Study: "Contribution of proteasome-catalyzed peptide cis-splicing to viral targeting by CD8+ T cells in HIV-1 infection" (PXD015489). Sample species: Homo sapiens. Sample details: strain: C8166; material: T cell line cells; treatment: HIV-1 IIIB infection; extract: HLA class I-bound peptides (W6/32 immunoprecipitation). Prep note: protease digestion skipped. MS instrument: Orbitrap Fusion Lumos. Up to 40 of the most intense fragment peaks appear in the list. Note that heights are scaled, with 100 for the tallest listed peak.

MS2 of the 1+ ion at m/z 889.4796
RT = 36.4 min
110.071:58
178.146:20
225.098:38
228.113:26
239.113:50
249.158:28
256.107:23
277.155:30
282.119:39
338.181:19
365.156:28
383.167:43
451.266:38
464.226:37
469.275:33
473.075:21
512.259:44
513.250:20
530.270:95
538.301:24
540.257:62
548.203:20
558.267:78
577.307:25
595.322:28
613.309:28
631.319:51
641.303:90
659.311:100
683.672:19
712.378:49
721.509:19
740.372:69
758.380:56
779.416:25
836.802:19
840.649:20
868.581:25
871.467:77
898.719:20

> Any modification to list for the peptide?
The answer is no.

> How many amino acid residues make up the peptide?
8 amino acid residues.

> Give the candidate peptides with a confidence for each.
YIGSHTVL (95%)

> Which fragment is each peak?
110.071: H immonium | 225.098: internal SH | 239.113: internal HT | 249.158: a2 | 277.155: b2 | 282.119: internal GSH | 338.181: internal HTV | 383.167: internal GSHT | 451.266: y4-H2O | 469.275: y4 | 530.270: a5 | 538.301: y5-H2O | 540.257: b5-H2O | 558.267: b5 | 595.322: y6-H2O | 631.319: a6 | 641.303: b6-H2O | 659.311: b6 | 740.372: b7-H2O | 758.380: b7 | 871.467: parent-H2O